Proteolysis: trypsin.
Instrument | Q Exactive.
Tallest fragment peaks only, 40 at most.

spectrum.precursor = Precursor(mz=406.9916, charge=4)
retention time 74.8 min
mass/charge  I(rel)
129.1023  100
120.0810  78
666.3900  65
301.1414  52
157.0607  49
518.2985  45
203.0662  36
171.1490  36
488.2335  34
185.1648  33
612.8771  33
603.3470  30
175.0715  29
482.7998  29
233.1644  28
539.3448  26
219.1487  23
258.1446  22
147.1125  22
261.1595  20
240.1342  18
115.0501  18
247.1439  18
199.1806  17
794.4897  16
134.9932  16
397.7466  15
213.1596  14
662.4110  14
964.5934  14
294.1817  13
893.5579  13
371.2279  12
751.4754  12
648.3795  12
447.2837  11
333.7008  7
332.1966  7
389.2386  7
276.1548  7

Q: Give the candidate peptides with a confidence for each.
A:
* SDVVFLAVKPVHVSK, 0.99

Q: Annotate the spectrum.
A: immonium F (120.0810); y1-H2O (129.1023); y1 (147.1125); a2 (175.0715); b2 (203.0662); internal VF-CO (219.1487); internal FL-CO (233.1644); internal VF (247.1439); internal FL (261.1595); internal FLA (332.1966); y6++ (333.7008); y7-NH3++ (389.2386); y7++ (397.7466); y8++ (447.2837); y9++ (482.7998); y10++ (539.3448); y11++ (612.8771); y6-H2O (648.3795); y12++ (662.4110); y6 (666.3900); y7 (794.4897); y8 (893.5579); y9 (964.5934)

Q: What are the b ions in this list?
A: b2.

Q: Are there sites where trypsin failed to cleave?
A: Missed cleavages: none.